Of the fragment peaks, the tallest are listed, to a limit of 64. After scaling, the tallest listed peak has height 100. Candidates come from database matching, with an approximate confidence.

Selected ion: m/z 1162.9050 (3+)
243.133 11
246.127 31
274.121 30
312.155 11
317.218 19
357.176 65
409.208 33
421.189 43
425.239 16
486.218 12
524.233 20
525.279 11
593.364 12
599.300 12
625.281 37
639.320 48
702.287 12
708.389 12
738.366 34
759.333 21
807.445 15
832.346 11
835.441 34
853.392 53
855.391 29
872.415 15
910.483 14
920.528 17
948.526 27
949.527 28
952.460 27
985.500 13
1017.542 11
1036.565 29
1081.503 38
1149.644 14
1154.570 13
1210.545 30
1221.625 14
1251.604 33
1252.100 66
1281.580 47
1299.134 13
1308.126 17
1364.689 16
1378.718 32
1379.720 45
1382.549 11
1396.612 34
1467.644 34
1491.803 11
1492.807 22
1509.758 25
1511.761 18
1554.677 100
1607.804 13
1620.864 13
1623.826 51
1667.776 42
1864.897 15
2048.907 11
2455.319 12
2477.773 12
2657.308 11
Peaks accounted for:
m/z 409.208: y3
m/z 524.233: y4
m/z 625.281: y5
m/z 738.366: y6
m/z 853.392: y7
m/z 952.460: y8
m/z 1081.503: y9
m/z 1210.545: y10
m/z 1281.580: y11
m/z 1396.612: y12
m/z 1467.644: y13
m/z 1554.677: y14
m/z 1667.776: y15
m/z 1251.604: y23++
m/z 1364.689: y25++
m/z 357.176: b3
m/z 599.300: b5
m/z 759.333: b6
m/z 872.415: b7
m/z 985.500: b8
m/z 1509.758: b13
m/z 1623.826: b14
m/z 1299.134: y24-H2O++
m/z 855.391: b7-NH3
m/z 243.133: int(EL)
m/z 246.127: int(C[Carbamidomethyl]L-CO)
m/z 274.121: int(C[Carbamidomethyl]L)
m/z 486.218: int(NELE)
m/z 525.279: int(PARAE)
m/z 639.320: int(PARAEN)
m/z 1252.100: y23++ 13C
ID: LNELEC[Carbamidomethyl]LLPARAENPVISADAEEVDLTDFDK - firm, 98%
Calculated mass: 3485.6872 Da; Intensity explained: 63%; Backbone bonds with an ion: 20 of 30; Taxon: Sparus aurata; Precursor neutral mass: 3485.693 Da; Order not fixed by the main ion series: L1-E3, L4-E5, P9-E13, P15-V16, F29-K31

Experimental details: Sampled organism(s): Sparus aurata. The sample: material: liver; trial: net handling; time: 45 days. Protease: trypsin. Spectra from Q Exactive.